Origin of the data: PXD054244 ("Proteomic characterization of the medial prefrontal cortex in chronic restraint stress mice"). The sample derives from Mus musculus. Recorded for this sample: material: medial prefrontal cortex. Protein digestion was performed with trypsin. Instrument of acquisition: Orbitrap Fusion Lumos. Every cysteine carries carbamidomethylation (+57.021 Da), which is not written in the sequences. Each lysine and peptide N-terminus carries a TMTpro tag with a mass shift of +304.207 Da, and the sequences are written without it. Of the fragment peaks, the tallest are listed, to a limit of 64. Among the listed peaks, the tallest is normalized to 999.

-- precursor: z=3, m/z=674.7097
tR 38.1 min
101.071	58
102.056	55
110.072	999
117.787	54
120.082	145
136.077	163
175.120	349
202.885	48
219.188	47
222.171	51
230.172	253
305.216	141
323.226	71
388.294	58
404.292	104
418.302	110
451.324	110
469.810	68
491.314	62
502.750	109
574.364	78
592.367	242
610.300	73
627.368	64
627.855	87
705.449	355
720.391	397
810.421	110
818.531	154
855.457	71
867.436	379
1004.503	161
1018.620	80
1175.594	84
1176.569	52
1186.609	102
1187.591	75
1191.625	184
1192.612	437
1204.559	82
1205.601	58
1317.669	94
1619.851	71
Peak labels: 175.120 -> y1 +R, 610.300 -> y6, 810.421 -> y8 +SL, 867.436 -> y9 +G, 1004.503 -> y10 +H, 502.750 -> y10 2+, 1204.559 -> y12 +AE, 1317.669 -> y13 +L, 491.314 -> b2 +VS, 592.367 -> b3 +T, 705.449 -> b4 +L, 818.531 -> b5 +L, 1018.620 -> b7 +AE, 102.056 -> imm. E, 110.072 -> imm. H, 136.077 -> imm. Y, 305.216 -> tag ion
Likeliest peptide: VSTLLAEHGSLGSGAYR
Match confidence: 0.90
Modifications: only the fixed ones
Theoretical neutral mass: 2021.0866 Da
Bond coverage: 9 of 16
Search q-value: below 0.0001
Observed mass: 2021.107 Da
Residues whose order the peaks leave open: V1-S2, A6-E7, S10-L11, G12-Y16